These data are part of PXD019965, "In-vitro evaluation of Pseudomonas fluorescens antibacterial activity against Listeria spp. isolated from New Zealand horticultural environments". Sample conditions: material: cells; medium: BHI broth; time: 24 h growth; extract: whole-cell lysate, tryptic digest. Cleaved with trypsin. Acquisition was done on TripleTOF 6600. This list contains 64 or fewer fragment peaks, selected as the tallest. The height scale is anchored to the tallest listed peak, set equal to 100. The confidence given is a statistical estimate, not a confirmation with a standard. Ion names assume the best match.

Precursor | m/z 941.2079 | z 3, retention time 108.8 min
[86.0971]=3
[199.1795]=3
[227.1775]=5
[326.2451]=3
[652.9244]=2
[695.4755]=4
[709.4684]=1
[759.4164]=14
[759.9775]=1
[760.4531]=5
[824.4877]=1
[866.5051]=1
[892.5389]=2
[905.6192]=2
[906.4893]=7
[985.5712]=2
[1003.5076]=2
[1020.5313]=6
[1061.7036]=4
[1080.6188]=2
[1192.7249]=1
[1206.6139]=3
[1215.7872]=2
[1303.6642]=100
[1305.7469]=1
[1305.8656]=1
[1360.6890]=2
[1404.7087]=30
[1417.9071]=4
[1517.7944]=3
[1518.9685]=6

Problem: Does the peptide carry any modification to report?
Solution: Modifications to report: none.

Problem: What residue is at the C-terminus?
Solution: It is arginine (R).

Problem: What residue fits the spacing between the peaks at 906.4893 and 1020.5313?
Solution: Observed 114.0420, residue mass 114.0429, matched to asparagine (N).

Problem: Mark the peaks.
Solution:
y11	1303.66
y12	1404.71
y7	759.42
y8	906.49
y9	1020.53
b15	1518.97
b2	227.18
b10	1061.70
b6	695.48
b14	1417.91
y10	1206.61
y13	1517.79
b3	326.25
a2	199.18
Imm-L/I	86.10
b12-H2O	1215.79
b13^2	652.92
b20^2	1080.62
y9-NH3	1003.51
b17-H2O^2	892.54
b8	905.62
b14^2	709.47
b15^2	759.98

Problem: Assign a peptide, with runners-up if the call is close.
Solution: LIVIKQPIGVTAAITPWNFPAAMITR
Estimated confidence: 0.99
Runners-up: none

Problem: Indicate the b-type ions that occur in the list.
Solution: b2, b3, b6, b8, b10, b13, b14, b15 and b20.

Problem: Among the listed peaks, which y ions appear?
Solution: y7, y8, y9, y10, y11, y12 and y13.